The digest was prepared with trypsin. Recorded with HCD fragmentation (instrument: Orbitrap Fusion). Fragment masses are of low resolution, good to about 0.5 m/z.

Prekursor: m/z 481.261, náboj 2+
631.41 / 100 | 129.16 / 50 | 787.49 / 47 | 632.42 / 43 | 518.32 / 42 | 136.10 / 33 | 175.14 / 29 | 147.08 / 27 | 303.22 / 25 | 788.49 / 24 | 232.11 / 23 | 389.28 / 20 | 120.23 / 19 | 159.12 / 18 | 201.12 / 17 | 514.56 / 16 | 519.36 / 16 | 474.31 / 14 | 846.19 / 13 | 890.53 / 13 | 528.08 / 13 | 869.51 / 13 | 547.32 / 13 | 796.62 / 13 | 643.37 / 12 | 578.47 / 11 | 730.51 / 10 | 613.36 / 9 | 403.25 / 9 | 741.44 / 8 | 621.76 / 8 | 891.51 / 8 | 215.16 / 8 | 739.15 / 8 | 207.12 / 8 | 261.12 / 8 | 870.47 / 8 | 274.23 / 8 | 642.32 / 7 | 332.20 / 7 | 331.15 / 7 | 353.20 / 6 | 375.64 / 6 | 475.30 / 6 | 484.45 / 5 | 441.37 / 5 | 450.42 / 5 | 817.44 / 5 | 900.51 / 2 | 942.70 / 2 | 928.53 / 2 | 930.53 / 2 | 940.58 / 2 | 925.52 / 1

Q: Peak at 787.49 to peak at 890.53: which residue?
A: Delta = 103.04; match: cysteine (C) (residue mass 103.01).

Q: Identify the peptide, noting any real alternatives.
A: ACGVLETIR
Probability correct: 99%

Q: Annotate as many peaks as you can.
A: 631.41 y5, 787.49 y7, 632.42 y5 iso1, 518.32 y4, 175.14 y1 or b2, 147.08 a2, 303.22 a4, 788.49 y7 iso1, 232.11 b3, 389.28 y3, 519.36 y4 iso1, 890.53 y8, 730.51 y6, 613.36 y5-H2O, 891.51 y8 iso1, 215.16 b3-NH3, 331.15 b4